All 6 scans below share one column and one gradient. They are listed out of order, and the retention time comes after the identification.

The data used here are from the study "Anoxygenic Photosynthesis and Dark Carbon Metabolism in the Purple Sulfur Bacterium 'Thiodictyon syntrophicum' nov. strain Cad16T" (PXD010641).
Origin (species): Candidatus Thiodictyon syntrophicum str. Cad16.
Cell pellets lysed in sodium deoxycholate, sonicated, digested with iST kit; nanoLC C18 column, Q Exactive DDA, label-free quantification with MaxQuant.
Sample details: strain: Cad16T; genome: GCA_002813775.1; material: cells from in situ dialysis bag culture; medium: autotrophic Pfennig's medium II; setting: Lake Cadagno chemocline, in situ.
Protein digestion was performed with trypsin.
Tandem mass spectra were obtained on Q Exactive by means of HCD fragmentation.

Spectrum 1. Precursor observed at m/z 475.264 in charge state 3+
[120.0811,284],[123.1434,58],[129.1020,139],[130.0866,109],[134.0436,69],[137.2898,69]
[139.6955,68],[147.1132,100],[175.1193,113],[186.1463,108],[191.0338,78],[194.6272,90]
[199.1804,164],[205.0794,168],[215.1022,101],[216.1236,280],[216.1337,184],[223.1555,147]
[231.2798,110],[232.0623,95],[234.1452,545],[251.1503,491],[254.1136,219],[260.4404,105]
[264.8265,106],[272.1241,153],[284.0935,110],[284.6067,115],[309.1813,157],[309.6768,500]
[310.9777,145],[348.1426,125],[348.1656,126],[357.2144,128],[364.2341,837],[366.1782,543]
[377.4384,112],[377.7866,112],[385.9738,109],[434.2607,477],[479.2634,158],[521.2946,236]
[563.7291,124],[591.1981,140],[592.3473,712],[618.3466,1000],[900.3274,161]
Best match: IIHIDVDPSSISK [firm]
Explained peaks:
[120.0811,284] = none,[123.1434,58] = none,[129.1020,139] = y1-H2O,[130.0866,109] = y1-NH3,[134.0436,69] = none,[137.2898,69] = none
[139.6955,68] = none,[147.1132,100] = y1,[175.1193,113] = none,[186.1463,108] = none,[191.0338,78] = none,[194.6272,90] = none
[199.1804,164] = a2,[205.0794,168] = none,[215.1022,101] = int DV,[216.1236,280] = none,[216.1337,184] = y2-H2O,[223.1555,147] = int IH-CO
[231.2798,110] = none,[232.0623,95] = none,[234.1452,545] = y2,[251.1503,491] = int IH,[254.1136,219] = int PSS-H2O,[260.4404,105] = none
[264.8265,106] = none,[272.1241,153] = int PSS,[284.0935,110] = none,[284.6067,115] = none,[309.1813,157] = none,[309.6768,500] = y6^2
[310.9777,145] = none,[348.1426,125] = none,[348.1656,126] = none,[357.2144,128] = none,[364.2341,837] = b3,[366.1782,543] = int HID
[377.4384,112] = none,[377.7866,112] = none,[385.9738,109] = none,[434.2607,477] = y4,[479.2634,158] = int IHID,[521.2946,236] = y5
[563.7291,124] = none,[591.1981,140] = none,[592.3473,712] = b5,[618.3466,1000] = y6,[900.3274,161] = none
RT (min): 53.9

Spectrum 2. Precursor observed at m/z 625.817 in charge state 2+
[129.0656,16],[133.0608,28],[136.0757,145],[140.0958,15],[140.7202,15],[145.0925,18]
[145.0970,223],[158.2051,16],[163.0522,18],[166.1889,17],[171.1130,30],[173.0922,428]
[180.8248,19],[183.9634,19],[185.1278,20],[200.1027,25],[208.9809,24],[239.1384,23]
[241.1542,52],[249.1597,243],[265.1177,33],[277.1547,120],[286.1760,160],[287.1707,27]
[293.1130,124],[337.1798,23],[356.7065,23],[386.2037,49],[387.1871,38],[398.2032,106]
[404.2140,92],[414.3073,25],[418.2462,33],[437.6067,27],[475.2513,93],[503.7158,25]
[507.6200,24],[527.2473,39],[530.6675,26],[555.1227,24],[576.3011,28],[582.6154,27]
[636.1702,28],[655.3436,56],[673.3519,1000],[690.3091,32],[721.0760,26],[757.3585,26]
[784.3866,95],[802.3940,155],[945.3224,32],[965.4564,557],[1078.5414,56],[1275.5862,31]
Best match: TAIYEPTAQEK [firm]
Explained peaks:
[129.0656,16] = none,[133.0608,28] = none,[136.0757,145] = Y immonium,[140.0958,15] = none,[140.7202,15] = none,[145.0925,18] = none
[145.0970,223] = a2,[158.2051,16] = none,[163.0522,18] = none,[166.1889,17] = none,[171.1130,30] = none,[173.0922,428] = b2
[180.8248,19] = none,[183.9634,19] = none,[185.1278,20] = int AI,[200.1027,25] = int AQ,[208.9809,24] = none,[239.1384,23] = none
[241.1542,52] = none,[249.1597,243] = int IY-CO,[265.1177,33] = int YE-CO,[277.1547,120] = int IY,[286.1760,160] = b3,[287.1707,27] = none
[293.1130,124] = int YE,[337.1798,23] = y6^2,[356.7065,23] = none,[386.2037,49] = y3-H2O,[387.1871,38] = y3-NH3,[398.2032,106] = int PTAQ
[404.2140,92] = y3,[414.3073,25] = none,[418.2462,33] = none,[437.6067,27] = none,[475.2513,93] = y4,[503.7158,25] = none
[507.6200,24] = none,[527.2473,39] = int PTAQE,[530.6675,26] = none,[555.1227,24] = none,[576.3011,28] = y5,[582.6154,27] = none
[636.1702,28] = none,[655.3436,56] = y6-H2O,[673.3519,1000] = y6,[690.3091,32] = none,[721.0760,26] = none,[757.3585,26] = none
[784.3866,95] = y7-H2O,[802.3940,155] = y7,[945.3224,32] = none,[965.4564,557] = y8,[1078.5414,56] = y9,[1275.5862,31] = none
RT (min): 29.2

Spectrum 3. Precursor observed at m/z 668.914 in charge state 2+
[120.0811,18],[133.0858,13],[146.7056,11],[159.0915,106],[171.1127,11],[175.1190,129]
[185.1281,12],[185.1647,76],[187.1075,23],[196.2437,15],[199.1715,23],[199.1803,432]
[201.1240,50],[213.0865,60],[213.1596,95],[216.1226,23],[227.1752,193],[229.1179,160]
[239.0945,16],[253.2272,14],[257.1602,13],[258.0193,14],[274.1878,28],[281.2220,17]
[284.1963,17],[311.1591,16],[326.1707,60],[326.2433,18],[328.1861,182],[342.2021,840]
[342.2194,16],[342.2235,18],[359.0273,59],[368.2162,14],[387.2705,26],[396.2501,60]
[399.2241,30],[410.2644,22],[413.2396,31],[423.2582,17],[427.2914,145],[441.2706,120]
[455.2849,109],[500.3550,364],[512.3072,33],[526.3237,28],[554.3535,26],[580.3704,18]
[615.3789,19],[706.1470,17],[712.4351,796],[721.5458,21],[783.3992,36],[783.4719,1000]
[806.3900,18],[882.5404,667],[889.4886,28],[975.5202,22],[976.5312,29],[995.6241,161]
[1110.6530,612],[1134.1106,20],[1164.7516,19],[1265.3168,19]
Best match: LLDLVAPDIIVR [firm]
Explained peaks:
[120.0811,18] = none,[133.0858,13] = none,[146.7056,11] = none,[159.0915,106] = none,[171.1127,11] = int VA,[175.1190,129] = y1
[185.1281,12] = none,[185.1647,76] = int LV-CO,[187.1075,23] = none,[196.2437,15] = none,[199.1715,23] = none,[199.1803,432] = a2
[201.1240,50] = int LD-CO,[213.0865,60] = int PD,[213.1596,95] = int LV,[216.1226,23] = none,[227.1752,193] = b2,[229.1179,160] = int LD
[239.0945,16] = none,[253.2272,14] = none,[257.1602,13] = y2-NH3,[258.0193,14] = none,[274.1878,28] = y2,[281.2220,17] = none
[284.1963,17] = int LVA,[311.1591,16] = none,[326.1707,60] = int PDI,[326.2433,18] = int IIV,[328.1861,182] = int DLV,[342.2021,840] = b3
[342.2194,16] = none,[342.2235,18] = none,[359.0273,59] = none,[368.2162,14] = none,[387.2705,26] = y3,[396.2501,60] = none
[399.2241,30] = int DLVA,[410.2644,22] = none,[413.2396,31] = none,[423.2582,17] = none,[427.2914,145] = a4,[441.2706,120] = int LDLV
[455.2849,109] = b4,[500.3550,364] = y4,[512.3072,33] = none,[526.3237,28] = none,[554.3535,26] = b5,[580.3704,18] = none
[615.3789,19] = y5,[706.1470,17] = none,[712.4351,796] = y6,[721.5458,21] = none,[783.3992,36] = none,[783.4719,1000] = y7
[806.3900,18] = none,[882.5404,667] = y8,[889.4886,28] = none,[975.5202,22] = none,[976.5312,29] = none,[995.6241,161] = y9
[1110.6530,612] = y10,[1134.1106,20] = none,[1164.7516,19] = none,[1265.3168,19] = none
RT (min): 90.3

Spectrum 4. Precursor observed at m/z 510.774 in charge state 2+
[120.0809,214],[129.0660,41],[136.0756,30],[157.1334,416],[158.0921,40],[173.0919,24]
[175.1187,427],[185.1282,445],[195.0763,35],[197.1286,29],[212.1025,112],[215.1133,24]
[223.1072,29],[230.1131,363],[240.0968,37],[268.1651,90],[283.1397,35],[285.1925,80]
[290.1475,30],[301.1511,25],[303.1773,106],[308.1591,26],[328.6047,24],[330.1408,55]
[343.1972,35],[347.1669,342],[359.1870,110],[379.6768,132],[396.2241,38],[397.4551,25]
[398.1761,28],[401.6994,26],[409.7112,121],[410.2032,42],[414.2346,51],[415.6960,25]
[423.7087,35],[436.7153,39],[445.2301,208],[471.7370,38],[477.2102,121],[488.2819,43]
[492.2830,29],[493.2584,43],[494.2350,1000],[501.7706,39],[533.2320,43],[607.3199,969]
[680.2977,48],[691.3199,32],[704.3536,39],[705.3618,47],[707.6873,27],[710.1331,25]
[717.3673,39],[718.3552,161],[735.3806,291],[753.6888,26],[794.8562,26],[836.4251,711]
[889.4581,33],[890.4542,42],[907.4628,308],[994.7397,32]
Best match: LATQLFGDR [good]
Explained peaks:
[120.0809,214] = F immonium,[129.0660,41] = none,[136.0756,30] = none,[157.1334,416] = a2,[158.0921,40] = y1-NH3,[173.0919,24] = int AT
[175.1187,427] = y1,[185.1282,445] = b2,[195.0763,35] = none,[197.1286,29] = none,[212.1025,112] = int TQ-H2O,[215.1133,24] = none
[223.1072,29] = none,[230.1131,363] = int TQ,[240.0968,37] = none,[268.1651,90] = b3-H2O,[283.1397,35] = int ATQ-H2O,[285.1925,80] = none
[290.1475,30] = y2,[301.1511,25] = int ATQ,[303.1773,106] = none,[308.1591,26] = none,[328.6047,24] = none,[330.1408,55] = y3-NH3
[343.1972,35] = int TQL,[347.1669,342] = y3,[359.1870,110] = y6-H2O^2,[379.6768,132] = none,[396.2241,38] = b4-H2O,[397.4551,25] = none
[398.1761,28] = none,[401.6994,26] = none,[409.7112,121] = y7-H2O^2,[410.2032,42] = y7-NH3^2,[414.2346,51] = b4,[415.6960,25] = none
[423.7087,35] = none,[436.7153,39] = none,[445.2301,208] = y8-H2O^2,[471.7370,38] = none,[477.2102,121] = y4-NH3,[488.2819,43] = none
[492.2830,29] = none,[493.2584,43] = none,[494.2350,1000] = y4,[501.7706,39] = precursor-H2O^2,[533.2320,43] = none,[607.3199,969] = y5
[680.2977,48] = none,[691.3199,32] = none,[704.3536,39] = none,[705.3618,47] = none,[707.6873,27] = none,[710.1331,25] = none
[717.3673,39] = y6-H2O,[718.3552,161] = y6-NH3,[735.3806,291] = y6,[753.6888,26] = none,[794.8562,26] = none,[836.4251,711] = y7
[889.4581,33] = y8-H2O,[890.4542,42] = none,[907.4628,308] = y8,[994.7397,32] = none
RT (min): 47.8

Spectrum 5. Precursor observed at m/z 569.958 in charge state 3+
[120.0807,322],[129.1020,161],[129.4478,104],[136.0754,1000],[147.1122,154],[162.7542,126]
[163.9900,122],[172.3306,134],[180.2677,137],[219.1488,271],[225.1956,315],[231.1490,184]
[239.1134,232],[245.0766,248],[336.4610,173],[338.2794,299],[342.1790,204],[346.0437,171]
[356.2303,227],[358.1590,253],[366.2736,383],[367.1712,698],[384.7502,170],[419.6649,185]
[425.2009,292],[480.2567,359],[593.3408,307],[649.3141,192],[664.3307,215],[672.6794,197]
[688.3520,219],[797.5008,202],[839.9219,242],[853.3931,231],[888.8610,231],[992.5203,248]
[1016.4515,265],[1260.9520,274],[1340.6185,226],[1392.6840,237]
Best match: THQLIVYADEIYDK [firm]
Explained peaks:
[120.0807,322] = none,[129.1020,161] = y1-H2O,[129.4478,104] = none,[136.0754,1000] = Y immonium,[147.1122,154] = y1,[162.7542,126] = none
[163.9900,122] = none,[172.3306,134] = none,[180.2677,137] = none,[219.1488,271] = none,[225.1956,315] = none,[231.1490,184] = none
[239.1134,232] = b2,[245.0766,248] = none,[336.4610,173] = none,[338.2794,299] = none,[342.1790,204] = none,[346.0437,171] = none
[356.2303,227] = none,[358.1590,253] = int DEI,[366.2736,383] = none,[367.1712,698] = b3,[384.7502,170] = none,[419.6649,185] = none
[425.2009,292] = y3,[480.2567,359] = b4,[593.3408,307] = b5,[649.3141,192] = y5-H2O,[664.3307,215] = none,[672.6794,197] = none
[688.3520,219] = none,[797.5008,202] = none,[839.9219,242] = none,[853.3931,231] = y7,[888.8610,231] = none,[992.5203,248] = none
[1016.4515,265] = y8,[1260.9520,274] = none,[1340.6185,226] = none,[1392.6840,237] = none
RT (min): 56.5

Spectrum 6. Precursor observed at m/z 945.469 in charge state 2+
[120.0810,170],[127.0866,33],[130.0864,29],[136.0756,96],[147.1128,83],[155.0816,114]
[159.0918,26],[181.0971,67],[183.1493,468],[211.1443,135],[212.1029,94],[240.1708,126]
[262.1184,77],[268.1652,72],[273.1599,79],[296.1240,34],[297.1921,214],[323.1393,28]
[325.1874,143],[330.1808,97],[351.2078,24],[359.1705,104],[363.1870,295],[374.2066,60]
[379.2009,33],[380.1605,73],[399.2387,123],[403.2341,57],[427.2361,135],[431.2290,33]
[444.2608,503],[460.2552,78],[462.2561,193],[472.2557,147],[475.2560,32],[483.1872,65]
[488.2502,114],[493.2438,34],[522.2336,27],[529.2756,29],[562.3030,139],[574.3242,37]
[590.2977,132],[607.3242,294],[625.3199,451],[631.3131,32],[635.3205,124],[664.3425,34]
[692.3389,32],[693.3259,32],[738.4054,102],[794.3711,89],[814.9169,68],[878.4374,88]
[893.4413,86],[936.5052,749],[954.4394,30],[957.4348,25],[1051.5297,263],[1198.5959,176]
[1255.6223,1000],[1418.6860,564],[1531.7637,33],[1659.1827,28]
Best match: FGGPIYGFDPTIYVSEK [firm]
Explained peaks:
[120.0810,170] = F immonium,[127.0866,33] = int GP-CO,[130.0864,29] = y1-NH3,[136.0756,96] = Y immonium,[147.1128,83] = y1,[155.0816,114] = int GP
[159.0918,26] = none,[181.0971,67] = none,[183.1493,468] = int PI-CO,[211.1443,135] = int PI,[212.1029,94] = int GGP,[240.1708,126] = none
[262.1184,77] = b3,[268.1652,72] = int GPI,[273.1599,79] = none,[296.1240,34] = none,[297.1921,214] = none,[323.1393,28] = none
[325.1874,143] = int GGPI,[330.1808,97] = none,[351.2078,24] = none,[359.1705,104] = b4,[363.1870,295] = y3,[374.2066,60] = int PIY
[379.2009,33] = none,[380.1605,73] = none,[399.2387,123] = none,[403.2341,57] = none,[427.2361,135] = none,[431.2290,33] = int GPIY
[444.2608,503] = a5,[460.2552,78] = none,[462.2561,193] = y4,[472.2557,147] = b5,[475.2560,32] = int PTIY,[483.1872,65] = int YGFD
[488.2502,114] = none,[493.2438,34] = none,[522.2336,27] = none,[529.2756,29] = none,[562.3030,139] = none,[574.3242,37] = int PTIYV
[590.2977,132] = none,[607.3242,294] = a6,[625.3199,451] = y5,[631.3131,32] = none,[635.3205,124] = b6,[664.3425,34] = a7
[692.3389,32] = b7,[693.3259,32] = int PIYGFD,[738.4054,102] = y6,[794.3711,89] = none,[814.9169,68] = y14^2,[878.4374,88] = none
[893.4413,86] = none,[936.5052,749] = y8,[954.4394,30] = b9,[957.4348,25] = none,[1051.5297,263] = y9,[1198.5959,176] = y10
[1255.6223,1000] = y11,[1418.6860,564] = y12,[1531.7637,33] = y13,[1659.1827,28] = none
RT (min): 90.5